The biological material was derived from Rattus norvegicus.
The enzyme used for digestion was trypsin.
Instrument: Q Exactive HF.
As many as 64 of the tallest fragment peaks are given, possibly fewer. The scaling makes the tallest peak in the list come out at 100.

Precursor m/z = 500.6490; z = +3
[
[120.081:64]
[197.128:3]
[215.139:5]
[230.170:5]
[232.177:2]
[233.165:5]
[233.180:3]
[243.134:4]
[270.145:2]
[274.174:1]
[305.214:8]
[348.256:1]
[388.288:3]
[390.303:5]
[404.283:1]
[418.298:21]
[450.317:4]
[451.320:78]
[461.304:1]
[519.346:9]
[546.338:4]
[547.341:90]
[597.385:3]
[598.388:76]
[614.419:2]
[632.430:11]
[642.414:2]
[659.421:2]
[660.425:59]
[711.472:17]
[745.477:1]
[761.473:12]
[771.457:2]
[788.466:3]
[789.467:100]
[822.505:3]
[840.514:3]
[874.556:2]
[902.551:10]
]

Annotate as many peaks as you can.
451.320 is y_1 +K(tmtpro), 598.388 is y_2 +F, 711.472 is y_3 +L, 840.514 is y_4 +E, 418.298 is b_1 +(tmtpro)-L, 547.341 is b_2 +E, 660.425 is b_3 +I, 789.467 is b_4 +E, 902.551 is b_5 +L, 822.505 is y_4-H2O, 642.414 is b_3-H2O, 771.457 is b_4-H2O, 390.303 is a_1, 519.346 is a_2, 632.430 is a_3, 761.473 is a_4, 874.556 is a_5, 215.139 is int. EI-CO, 243.134 is int. EI, 120.081 is imm(F), 305.214 is intact tag

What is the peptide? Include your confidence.
(tmtpro)-LEIELFK(tmtpro) (0.99)

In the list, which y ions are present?
y1, y2, y3 and y4.

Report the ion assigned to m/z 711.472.
m/z 711.472: y_3, the last 3 residues (LFK), charge 1+.

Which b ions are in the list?
b1, b2, b3, b4 and b5.